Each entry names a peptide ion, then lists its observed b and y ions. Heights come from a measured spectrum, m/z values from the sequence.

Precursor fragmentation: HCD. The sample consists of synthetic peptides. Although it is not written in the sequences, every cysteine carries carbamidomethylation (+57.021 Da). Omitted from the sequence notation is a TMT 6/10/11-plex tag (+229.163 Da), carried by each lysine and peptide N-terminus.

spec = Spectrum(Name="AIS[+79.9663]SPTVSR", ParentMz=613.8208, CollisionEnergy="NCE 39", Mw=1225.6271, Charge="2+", data=[
    (175.119,100,"y1"),
    (262.151,16,"y2"),
    (280.164,5,"y5^2+"),
    (301.207,78,"b1"),
    (361.219,8,"y3"),
    (414.291,33,"b2"),
    (462.267,6,"y4"),
    (559.320,38,"y5"),
    (646.352,35,"y6")
])

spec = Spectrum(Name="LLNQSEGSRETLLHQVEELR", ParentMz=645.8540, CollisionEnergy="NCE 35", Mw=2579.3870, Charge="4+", data=[
    (175.119,19,"y1"),
    (288.203,36,"y2"),
    (343.254,15,"b1"),
    (387.211,2,"y6^2+"),
    (417.246,10,"y3"),
    (455.741,17,"y7^2+"),
    (456.249,9,"y11^3+"),
    (456.338,11,"b2"),
    (512.283,1,"y8^2+"),
    (546.288,26,"y4"),
    (556.301,2,"y14^3+"),
    (570.381,10,"b3"),
    (599.315,1,"y15^3+"),
    (603.334,9,"b14^3+"),
    (607.838,3,"b9^2+"),
    (619.349,1,"y10^2+"),
    (645.357,61,"y5"),
    (672.359,5,"b10^2+"),
    (679.043,4,"b16^3+"),
    (698.440,5,"b4"),
    (722.057,5,"b17^3+"),
    (722.883,27,"b11^2+"),
    (746.721,1,"y19^3+"),
    (765.071,3,"b18^3+"),
    (773.415,54,"y6"),
    (779.425,71,"b12^2+"),
    (785.472,3,"b5"),
    (833.947,3,"y14^2+"),
    (835.967,100,"b13^2+"),
    (898.469,3,"y15^2+"),
    (904.497,19,"b14^2+"),
    (910.474,17,"y7"),
    (914.514,5,"b6"),
    (941.984,6,"y16^2+"),
    (1023.558,4,"y8"),
    (1058.568,1,"b8"),
    (1063.035,2,"y18^2+"),
    (1119.577,2,"y19^2+"),
    (1136.642,3,"y9"),
    (1557.843,2,"b12"),
    (1670.927,1,"b13")
])

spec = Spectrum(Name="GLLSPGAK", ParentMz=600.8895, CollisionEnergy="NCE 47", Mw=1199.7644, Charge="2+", data=[
    (287.192,94,"b1"),
    (301.197,2,"y4^2+"),
    (376.276,35,"y1"),
    (400.276,100,"b2"),
    (504.334,14,"y3"),
    (513.360,45,"b3"),
    (600.392,26,"b4"),
    (601.387,69,"y4"),
    (688.419,17,"y5"),
    (754.466,3,"b6"),
    (801.503,3,"y6"),
    (825.503,2,"b7")
])

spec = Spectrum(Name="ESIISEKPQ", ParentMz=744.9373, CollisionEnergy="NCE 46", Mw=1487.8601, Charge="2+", data=[
    (147.076,11,"y1"),
    (244.129,22,"y2"),
    (359.213,54,"b1"),
    (446.245,100,"b2"),
    (559.329,61,"b3"),
    (601.387,5,"y3"),
    (623.376,2,"b7^2+"),
    (672.413,27,"b4"),
    (730.430,1,"y4"),
    (759.445,16,"b5"),
    (817.462,4,"y5"),
    (888.488,9,"b6"),
    (930.546,1,"y6")
])

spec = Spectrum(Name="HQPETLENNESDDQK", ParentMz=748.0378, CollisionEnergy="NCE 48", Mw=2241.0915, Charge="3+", data=[
    (248.147,21,"b2^2+"),
    (296.674,4,"b3^2+"),
    (361.195,20,"b4^2+"),
    (367.229,76,"b1"),
    (376.276,29,"y1"),
    (411.719,8,"b5^2+"),
    (495.288,100,"b2"),
    (504.334,30,"y2"),
    (619.361,11,"y3"),
    (721.383,14,"b4"),
    (734.388,7,"y4"),
    (821.420,11,"y5"),
    (822.431,12,"b5"),
    (935.515,2,"b6"),
    (950.463,2,"y6"),
    (1064.557,2,"b7")
])

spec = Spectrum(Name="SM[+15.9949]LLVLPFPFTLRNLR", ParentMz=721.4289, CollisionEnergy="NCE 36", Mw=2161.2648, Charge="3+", data=[
    (175.119,86,"y1"),
    (279.677,3,"y4^2+"),
    (288.203,12,"y2"),
    (317.202,27,"b1"),
    (336.219,6,"y5^2+"),
    (386.743,6,"y6^2+"),
    (402.246,16,"y3"),
    (464.238,20,"b2"),
    (508.804,66,"y8^2+"),
    (558.347,3,"y4"),
    (577.322,58,"b3"),
    (582.338,6,"y9^2+"),
    (630.864,97,"y10^2+"),
    (671.431,3,"y5"),
    (687.406,39,"y11^2+"),
    (690.406,84,"b4"),
    (736.940,30,"y12^2+"),
    (772.479,11,"y6"),
    (789.474,100,"b5"),
    (793.482,31,"y13^2+"),
    (850.025,27,"y14^2+"),
    (902.558,78,"b6"),
    (919.547,8,"y7"),
    (938.042,6,"b14^2+"),
    (994.584,9,"b15^2+"),
    (1016.600,64,"y8"),
    (1163.668,14,"y9"),
    (1260.721,73,"y10"),
    (1373.805,9,"y11"),
    (1472.874,5,"y12")
])

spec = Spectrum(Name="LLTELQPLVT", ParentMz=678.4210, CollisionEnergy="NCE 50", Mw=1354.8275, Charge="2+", data=[
    (120.066,2,"y1"),
    (219.134,4,"y2"),
    (343.254,65,"b1"),
    (456.338,46,"b2"),
    (557.386,40,"b3"),
    (686.429,100,"b4"),
    (799.513,17,"b5"),
    (927.571,6,"b6")
])

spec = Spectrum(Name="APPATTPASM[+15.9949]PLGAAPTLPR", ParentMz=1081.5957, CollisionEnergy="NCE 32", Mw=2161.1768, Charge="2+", data=[
    (272.172,8,"y2"),
    (301.207,100,"b1"),
    (385.256,2,"y3"),
    (398.260,15,"b2"),
    (566.350,12,"b4"),
    (583.356,12,"y5"),
    (654.393,5,"y6"),
    (667.398,12,"b5"),
    (697.877,2,"y14^2+"),
    (768.445,20,"b6"),
    (782.452,5,"y8"),
    (882.969,2,"y18^2+"),
    (931.496,85,"y19^2+"),
    (936.535,2,"b8"),
    (992.589,18,"y10"),
    (1023.567,2,"b9"),
    (1170.603,2,"b10"),
    (1394.746,10,"y14")
])